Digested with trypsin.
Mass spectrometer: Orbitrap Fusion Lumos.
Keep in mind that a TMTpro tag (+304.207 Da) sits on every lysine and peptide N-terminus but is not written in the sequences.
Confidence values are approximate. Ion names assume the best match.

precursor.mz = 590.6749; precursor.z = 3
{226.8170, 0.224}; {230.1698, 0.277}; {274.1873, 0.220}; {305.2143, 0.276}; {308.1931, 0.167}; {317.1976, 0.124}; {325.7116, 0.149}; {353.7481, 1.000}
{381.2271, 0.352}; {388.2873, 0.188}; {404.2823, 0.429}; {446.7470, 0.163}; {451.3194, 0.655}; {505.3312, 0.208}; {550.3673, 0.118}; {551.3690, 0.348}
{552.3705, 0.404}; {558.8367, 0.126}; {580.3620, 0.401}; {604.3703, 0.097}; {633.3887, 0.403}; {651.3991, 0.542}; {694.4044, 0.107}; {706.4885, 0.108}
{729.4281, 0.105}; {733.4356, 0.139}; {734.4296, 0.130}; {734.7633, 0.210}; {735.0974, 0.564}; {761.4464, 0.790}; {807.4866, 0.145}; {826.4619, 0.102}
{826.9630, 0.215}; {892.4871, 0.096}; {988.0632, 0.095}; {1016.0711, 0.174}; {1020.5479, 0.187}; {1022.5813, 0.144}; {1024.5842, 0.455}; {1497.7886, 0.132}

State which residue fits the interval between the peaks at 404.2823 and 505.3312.
Here the gap is 101.0489, a match for threonine (T) with its residue mass of 101.0477.

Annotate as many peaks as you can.
451.3194 y1 +K, 580.3620 y2 +E, 651.3991 y3 +A, 807.4866 y5 +GV, 404.2823 b1 +V, 505.3312 b2 +T, 633.3887 b3 +Q, 761.4464 b4 +Q, 892.4871 b5 +M, 1020.5479 b7 +AG, 317.1976 y3-18(2+), 733.4356 y4-17, 305.2143 cleaved tag

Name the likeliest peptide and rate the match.
#1 VTQQMAGVAEK (confidence 0.99)

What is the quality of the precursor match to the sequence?
Theoretical m/z = 590.6740, thus error = +1.5 ppm.